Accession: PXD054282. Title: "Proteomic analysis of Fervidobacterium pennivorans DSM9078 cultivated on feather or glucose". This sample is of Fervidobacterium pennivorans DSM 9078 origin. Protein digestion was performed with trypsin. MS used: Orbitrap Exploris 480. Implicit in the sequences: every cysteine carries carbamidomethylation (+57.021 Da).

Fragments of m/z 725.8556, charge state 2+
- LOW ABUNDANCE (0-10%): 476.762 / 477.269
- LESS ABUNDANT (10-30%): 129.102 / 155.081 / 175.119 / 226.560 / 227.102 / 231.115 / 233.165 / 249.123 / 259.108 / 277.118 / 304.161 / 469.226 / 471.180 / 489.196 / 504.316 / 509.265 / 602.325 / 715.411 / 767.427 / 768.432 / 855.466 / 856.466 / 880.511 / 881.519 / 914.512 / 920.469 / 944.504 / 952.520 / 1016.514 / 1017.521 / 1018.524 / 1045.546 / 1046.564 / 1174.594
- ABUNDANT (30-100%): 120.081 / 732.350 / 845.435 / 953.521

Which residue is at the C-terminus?
R = arginine.

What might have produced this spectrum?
{"EFETVLAELDER": "confident, 99%"}

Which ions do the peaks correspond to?
120.081 → immonium F
175.119 → y1
249.123 → a2
259.108 → b2-H2O
277.118 → b2
304.161 → y2
489.196 → b4-H2O
732.350 → y6
845.435 → y7
944.504 → y8
1045.546 → y9
1174.594 → y10

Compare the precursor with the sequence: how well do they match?
Against the calculated m/z of 725.8566, the error is -1.4 ppm.